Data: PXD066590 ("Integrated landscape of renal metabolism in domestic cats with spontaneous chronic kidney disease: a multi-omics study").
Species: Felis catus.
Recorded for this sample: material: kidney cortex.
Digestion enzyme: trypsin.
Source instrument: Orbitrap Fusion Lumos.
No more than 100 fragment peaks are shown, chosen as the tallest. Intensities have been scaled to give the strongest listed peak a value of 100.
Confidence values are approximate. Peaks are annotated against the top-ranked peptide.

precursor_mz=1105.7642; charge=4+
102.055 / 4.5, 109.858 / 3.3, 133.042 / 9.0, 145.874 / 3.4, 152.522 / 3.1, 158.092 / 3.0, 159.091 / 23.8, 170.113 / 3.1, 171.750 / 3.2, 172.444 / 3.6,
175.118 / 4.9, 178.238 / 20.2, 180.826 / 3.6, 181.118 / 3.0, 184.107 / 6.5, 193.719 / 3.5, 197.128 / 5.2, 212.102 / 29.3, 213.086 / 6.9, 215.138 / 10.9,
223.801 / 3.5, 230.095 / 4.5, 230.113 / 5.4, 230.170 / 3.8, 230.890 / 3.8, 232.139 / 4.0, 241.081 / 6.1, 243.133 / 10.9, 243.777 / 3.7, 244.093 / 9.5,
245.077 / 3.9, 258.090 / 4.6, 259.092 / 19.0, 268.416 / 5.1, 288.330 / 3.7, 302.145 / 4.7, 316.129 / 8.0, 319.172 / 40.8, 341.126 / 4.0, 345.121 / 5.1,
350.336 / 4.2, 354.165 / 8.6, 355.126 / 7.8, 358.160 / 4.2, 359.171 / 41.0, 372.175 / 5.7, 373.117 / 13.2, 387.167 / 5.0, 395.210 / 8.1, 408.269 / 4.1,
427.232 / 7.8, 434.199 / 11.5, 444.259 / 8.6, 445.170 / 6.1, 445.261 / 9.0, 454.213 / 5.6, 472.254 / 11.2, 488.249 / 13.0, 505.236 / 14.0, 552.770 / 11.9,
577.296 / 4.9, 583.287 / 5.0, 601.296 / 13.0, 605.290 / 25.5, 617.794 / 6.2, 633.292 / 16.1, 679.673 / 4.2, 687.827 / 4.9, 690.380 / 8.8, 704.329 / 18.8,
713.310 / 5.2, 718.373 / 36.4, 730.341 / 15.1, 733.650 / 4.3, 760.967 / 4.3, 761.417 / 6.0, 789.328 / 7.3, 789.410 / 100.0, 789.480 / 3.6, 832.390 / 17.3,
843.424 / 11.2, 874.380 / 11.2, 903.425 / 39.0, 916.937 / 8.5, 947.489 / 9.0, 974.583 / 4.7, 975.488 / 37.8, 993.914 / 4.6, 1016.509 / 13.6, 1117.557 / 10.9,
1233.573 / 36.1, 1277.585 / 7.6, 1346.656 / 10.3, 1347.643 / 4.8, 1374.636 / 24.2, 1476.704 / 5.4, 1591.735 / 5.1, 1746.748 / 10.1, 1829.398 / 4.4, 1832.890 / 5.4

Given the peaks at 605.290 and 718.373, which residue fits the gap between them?
Observed 113.083, residue mass 113.084, matched to leucine or isoleucine (L/I).

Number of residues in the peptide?
Its length is 36 residues.

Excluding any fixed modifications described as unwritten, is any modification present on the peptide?
Yes. To be listed: a TMT 6/10/11-plex tag on the N-terminus, carbamidomethylation on C3, carbamidomethylation on C23 and carbamidomethylation on C25.

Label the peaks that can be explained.
y1 +R 175.118; y2 +G 232.139; y3 +S 319.172; y4 +D 434.199; y5 +A 505.236; y6 +Q 633.292; y7 +A 704.329; y8 +Q 832.390; y9 +A 903.425; y10 +L 1016.509; y11 +T 1117.557; y12 +C[Carbamidomethyl] 1277.585; y13 +P 1374.636; y13++ 687.827; y16 +PDC[Carbamidomethyl] 1746.748; b2 +[TMT6plex]-SQ 445.261; b3 +C[Carbamidomethyl] 605.290; b4 +L 718.373; b5 +A 789.410; b6 +W 975.488; b8 +EE 1233.573; b9 +L 1346.656; y1-NH3 158.092; y3-NH3 302.145; a3 577.296; a4 690.380; a5 761.417; a6 947.489; int(PN-CO) 184.107; int(TL-H2O) 197.128; int(PN) 212.102; int(PD) 213.086; int(TL) 215.138; int(C[Carbamidomethyl]P-CO) 230.095; int(EE-H2O) 241.081; int(EL) 243.133; int(DQ) 244.093; int(ED) 245.077; int(C[Carbamidomethyl]P) 258.090; int(EE) 259.092; int(WE) 316.129; int(EEL-H2O) 354.165; int(LED) 358.160; int(PNF) 359.171; int(EEL) 372.175; int(PDC[Carbamidomethyl]) 373.117; int(AWE) 387.167; int(WEE) 445.170; int(LPNF) 472.254; int(PNFLE) 601.296; int(PNFLEE) 730.341; immonium E 102.055; immonium C(cam) 133.042; immonium W 159.091; whole tag 230.170

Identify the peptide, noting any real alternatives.
[TMT6plex]-SQC[Carbamidomethyl]LAWEELEDQLPNFLEELPDC[Carbamidomethyl]PC[Carbamidomethyl]TLAQAQADSGR, probability 99%

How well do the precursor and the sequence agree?
-0.4 ppm, based on a calculated m/z of 1105.7647.

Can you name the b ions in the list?
b2, b3, b4, b5, b6, b8 and b9.

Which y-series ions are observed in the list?
y1, y2, y3, y4, y5, y6, y7, y8, y9, y10, y11, y12, y13 and y16.

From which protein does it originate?
Sushi domain containing 2 (SUSD2, A0ABI7ZJR8), residues 292 to 327.